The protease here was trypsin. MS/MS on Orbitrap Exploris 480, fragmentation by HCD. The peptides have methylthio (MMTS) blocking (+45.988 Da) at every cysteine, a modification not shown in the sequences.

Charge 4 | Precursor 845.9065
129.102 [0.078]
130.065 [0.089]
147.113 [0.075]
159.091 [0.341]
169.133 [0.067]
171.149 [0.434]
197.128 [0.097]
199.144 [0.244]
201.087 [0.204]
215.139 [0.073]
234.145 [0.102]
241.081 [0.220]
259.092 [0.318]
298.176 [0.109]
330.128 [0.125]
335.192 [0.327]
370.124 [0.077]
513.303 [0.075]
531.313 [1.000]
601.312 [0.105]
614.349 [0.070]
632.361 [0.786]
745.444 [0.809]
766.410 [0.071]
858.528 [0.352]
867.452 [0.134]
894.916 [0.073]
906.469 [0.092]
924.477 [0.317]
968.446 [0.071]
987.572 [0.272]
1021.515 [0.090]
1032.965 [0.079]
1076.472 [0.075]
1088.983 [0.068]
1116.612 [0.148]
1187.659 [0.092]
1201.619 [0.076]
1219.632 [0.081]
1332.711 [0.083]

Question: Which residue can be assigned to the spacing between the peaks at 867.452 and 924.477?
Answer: The difference is 57.025, which corresponds to glycine (G), residue mass 57.021.

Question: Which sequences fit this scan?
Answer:
1. VVSTLHETGPPTLDDDEEEEAEEIITPVTSK | near certain

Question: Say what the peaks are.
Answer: 147.113 y1; 234.145 y2; 335.192 y3; 531.313 y5; 632.361 y6; 745.444 y7; 858.528 y8; 987.572 y9; 1116.612 y10; 1187.659 y11; 199.144 b2; 766.410 b7; 867.452 b8; 924.477 b9; 1219.632 b12; 1332.711 b13; 968.446 b18 2+; 1032.965 b19 2+; 129.102 y1-H2O; 513.303 y5-H2O; 614.349 y6-H2O; 906.469 b9-H2O; 1201.619 b12-H2O; 601.312 b12-H2O 2+; 894.916 b17-H2O 2+; 171.149 a2; 169.133 PV-CO internal; 197.128 PV internal; 201.087 EA internal; 215.139 TL internal; 241.081 EE-H2O internal; 259.092 EE internal; 298.176 TPV internal; 330.128 EEA internal

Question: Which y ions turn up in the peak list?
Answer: y1, y2, y3, y5, y6, y7, y8, y9, y10 and y11.

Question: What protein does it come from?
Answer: RRM domain-containing protein (AXG93_412s1230, A0A176VMV3), residues 658 to 688 (shared; other genes: 1).

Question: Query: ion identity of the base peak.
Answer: m/z 531.313 represents y5, namely the last 5 residues (PVTSK), charge 1+.

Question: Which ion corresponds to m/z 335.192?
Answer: That's y3 at m/z 335.192, in other words the last 3 residues (TSK), charge 1+.